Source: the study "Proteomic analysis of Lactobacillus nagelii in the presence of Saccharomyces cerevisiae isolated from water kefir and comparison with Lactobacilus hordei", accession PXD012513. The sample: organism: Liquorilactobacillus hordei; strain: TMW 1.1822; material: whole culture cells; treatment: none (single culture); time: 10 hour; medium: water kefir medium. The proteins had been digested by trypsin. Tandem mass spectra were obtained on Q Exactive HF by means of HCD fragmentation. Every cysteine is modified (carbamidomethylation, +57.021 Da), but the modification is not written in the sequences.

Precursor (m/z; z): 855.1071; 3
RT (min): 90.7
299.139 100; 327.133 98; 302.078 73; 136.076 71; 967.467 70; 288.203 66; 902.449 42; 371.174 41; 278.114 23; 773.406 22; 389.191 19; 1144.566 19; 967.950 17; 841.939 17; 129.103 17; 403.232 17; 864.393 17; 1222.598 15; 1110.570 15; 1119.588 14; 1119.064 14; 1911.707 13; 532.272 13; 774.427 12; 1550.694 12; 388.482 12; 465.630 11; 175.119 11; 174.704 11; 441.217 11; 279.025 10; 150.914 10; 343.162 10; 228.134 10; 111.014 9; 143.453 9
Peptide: YYIDNLVKPDVVNQEQLEDIR
Match probability: 0.90
Modified residues: none | Calculated mass: 2562.2966 Da | Precursor error: +1.1 ppm | Precursor neutral mass: 2562.299 Da | Order not fixed by the main ion series: I3-V7, K8-V12, N13-Q14, Q16-L17
Interpreted peaks: immonium Y (136.076), y1 (175.119), internal-NL (228.134), y2 (288.203), a2 (299.139), b2 (327.133), internal-IDN (343.162), y3 (403.232), y4 (532.272), y6 (773.406), y14^2+ (841.939), y7 (902.449), y19-17^2+ (1110.570), y9 (1144.566)